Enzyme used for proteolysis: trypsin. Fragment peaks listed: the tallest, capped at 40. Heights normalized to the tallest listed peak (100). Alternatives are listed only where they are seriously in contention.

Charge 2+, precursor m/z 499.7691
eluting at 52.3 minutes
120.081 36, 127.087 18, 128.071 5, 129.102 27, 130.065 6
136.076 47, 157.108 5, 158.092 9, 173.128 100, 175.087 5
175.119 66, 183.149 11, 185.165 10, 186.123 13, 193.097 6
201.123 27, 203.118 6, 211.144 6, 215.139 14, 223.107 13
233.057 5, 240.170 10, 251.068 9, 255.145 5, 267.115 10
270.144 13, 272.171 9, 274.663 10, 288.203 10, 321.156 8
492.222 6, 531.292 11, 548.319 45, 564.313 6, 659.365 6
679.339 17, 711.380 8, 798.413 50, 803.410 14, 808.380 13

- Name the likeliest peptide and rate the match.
    SLSYPLYR	confident

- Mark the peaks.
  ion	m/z
y1	175.119
y4	548.319
y4²⁺	274.663
y5	711.380
y6	798.413
b2	201.123
y1-H2O	157.108
y1-NH3	158.092
y2-NH3	321.156
y4-NH3	531.292
b3-H2O	270.144
a2	173.128
int. PL-CO	183.149
int. PL	211.144
Imm-Y	136.076